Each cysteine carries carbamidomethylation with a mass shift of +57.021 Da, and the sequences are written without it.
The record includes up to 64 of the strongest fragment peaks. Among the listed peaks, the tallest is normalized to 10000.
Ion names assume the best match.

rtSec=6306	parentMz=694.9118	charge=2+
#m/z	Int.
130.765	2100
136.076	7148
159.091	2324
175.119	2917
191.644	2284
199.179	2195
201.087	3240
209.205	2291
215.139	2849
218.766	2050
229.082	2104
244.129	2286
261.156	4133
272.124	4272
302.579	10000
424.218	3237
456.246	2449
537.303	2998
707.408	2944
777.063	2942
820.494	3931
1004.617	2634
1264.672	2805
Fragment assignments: 261.156: y2 +NK | 424.218: y3 +Y | 537.303: y4 +L | 707.408: y6 +GI | 820.494: y7 +I | 1004.617: y9 +AL | 272.124: b3 +AAE | 456.246: b5 +LA | 244.129: a3 | 201.087: int(AE) | 136.076: Imm-Y
Likeliest peptide: AAELALIGILYNK
Estimated confidence: secure, 99%
Next best: none close
Monoisotopic mass: 1387.8075 Da; Matched intensity: 52%; Bonds covered: 8 of 12; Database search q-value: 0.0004; Taxon: Cajanus cajan; Order not fixed by the main ion series: A1-E3, G8-I9, N12-K13

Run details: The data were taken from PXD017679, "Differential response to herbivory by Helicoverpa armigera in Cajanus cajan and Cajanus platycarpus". Sampled organism(s): Cajanus cajan. Conditions of this sample: material: leaf. Digested with trypsin. Mass spectrometer used: Q Exactive HF.